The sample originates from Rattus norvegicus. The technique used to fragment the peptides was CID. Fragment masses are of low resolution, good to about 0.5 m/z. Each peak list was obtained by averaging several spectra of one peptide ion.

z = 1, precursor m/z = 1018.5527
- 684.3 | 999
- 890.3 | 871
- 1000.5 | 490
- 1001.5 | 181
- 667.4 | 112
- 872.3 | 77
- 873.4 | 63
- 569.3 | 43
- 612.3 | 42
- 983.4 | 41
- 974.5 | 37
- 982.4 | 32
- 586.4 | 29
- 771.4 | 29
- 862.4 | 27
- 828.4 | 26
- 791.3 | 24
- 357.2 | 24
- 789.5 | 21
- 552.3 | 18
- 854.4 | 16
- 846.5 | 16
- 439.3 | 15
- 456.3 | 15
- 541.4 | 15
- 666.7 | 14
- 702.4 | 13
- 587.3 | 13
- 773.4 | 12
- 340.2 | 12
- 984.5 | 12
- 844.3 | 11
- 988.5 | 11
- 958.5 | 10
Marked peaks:
m/z 569.3: b5
m/z 684.3: b6
m/z 771.4: b7
m/z 862.4: y8
m/z 1000.5: prec-H2O
Leading candidate: RAEVLDSTK (99%)
Mods: none; Chemical formula: C42H75N13O16; Explained intensity: 47%; Backbone bonds with an ion: 4 of 8; Source protein: Cytochrome b-c1 complex subunit Rieske, mitochondrial (Uqcrfs1, P20788); Species: Rattus norvegicus; Order not shown by the fragments: A2-L5, T8-K9